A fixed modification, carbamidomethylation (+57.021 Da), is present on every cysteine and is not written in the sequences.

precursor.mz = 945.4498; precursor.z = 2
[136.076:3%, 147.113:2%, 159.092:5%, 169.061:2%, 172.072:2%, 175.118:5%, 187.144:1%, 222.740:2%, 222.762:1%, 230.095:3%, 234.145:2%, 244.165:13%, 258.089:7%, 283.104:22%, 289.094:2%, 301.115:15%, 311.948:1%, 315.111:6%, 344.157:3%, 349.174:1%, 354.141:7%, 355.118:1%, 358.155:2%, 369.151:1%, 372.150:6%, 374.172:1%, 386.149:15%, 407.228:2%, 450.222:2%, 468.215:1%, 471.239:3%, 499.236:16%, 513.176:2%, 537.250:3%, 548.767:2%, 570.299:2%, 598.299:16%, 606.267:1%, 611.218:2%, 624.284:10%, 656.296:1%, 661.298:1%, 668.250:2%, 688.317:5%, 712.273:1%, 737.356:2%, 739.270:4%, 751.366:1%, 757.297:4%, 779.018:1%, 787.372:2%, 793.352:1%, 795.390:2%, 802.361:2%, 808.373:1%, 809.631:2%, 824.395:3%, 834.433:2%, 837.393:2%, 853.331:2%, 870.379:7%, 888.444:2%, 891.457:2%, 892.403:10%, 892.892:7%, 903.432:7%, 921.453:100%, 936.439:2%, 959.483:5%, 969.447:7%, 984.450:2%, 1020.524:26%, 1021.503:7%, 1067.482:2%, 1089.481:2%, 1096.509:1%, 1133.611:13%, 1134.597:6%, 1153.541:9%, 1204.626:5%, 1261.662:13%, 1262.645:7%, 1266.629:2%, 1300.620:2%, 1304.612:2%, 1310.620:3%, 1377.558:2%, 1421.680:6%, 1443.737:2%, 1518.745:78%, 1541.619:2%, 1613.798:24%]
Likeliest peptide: EGNAPCGAIVPSLSSTDSK
How sure: 99%
Modifications: only the fixed ones
Molecular formula: C77H128N22O31S
Matched intensity: 74%
Bond coverage: 16 of 18
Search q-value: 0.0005
From protein: Copper acquisition factor BIM1-like domain-containing protein (SMACR_08026, A0A8S8ZWC9)
Position in protein: 39-57
Measured neutral mass: 1888.885 Da
Order taken from the database: E1-N3
Fragment matches:
* 147.113 = y1
* 169.061 = b2-H2O
* 172.072 = int GN
* 230.095 = int PC-CO
* 234.145 = y2
* 258.089 = int PC
* 283.104 = b3-H2O
* 289.094 = int CGA
* 301.115 = b3
* 315.111 = int PCG
* 344.157 = a4
* 349.174 = y3
* 354.141 = b4-H2O
* 355.118 = b4-NH3
* 372.150 = b4
* 386.149 = int APCG
* 450.222 = y4
* 499.236 = int PCGAI
* 537.250 = y5
* 598.299 = int PCGAIV
* 606.267 = y6-H2O
* 611.218 = b6-H2O
* 624.284 = y6
* 668.250 = b7-H2O
* 737.356 = y7
* 739.270 = b8-H2O
* 751.366 = y15-NH3²⁺
* 757.297 = b8
* 795.390 = y16²⁺
* 824.395 = y8
* 870.379 = b9
* 903.432 = y9-H2O
* 921.453 = y9
* 936.439 = p-H2O²⁺
* 969.447 = b10
* 1020.524 = y10
* 1133.611 = y11
* 1153.541 = b12
* 1204.626 = y12
* 1261.662 = y13
* 1266.629 = b13
* 1421.680 = y14
* 1518.745 = y15

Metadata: This sample is of Sordaria macrospora origin. Sample conditions: material: mycelium; medium: biomalt maize medium (BMM), liquid; time: 3 days growth; extract: anti-TagRFP-T pulldown, in-gel tryptic digest. Enzymatic digestion was performed using trypsin. The measurements were made on Q Exactive HF. Multiply charged fragments may be listed at their singly charged m/z, since the data were charge-deconvoluted.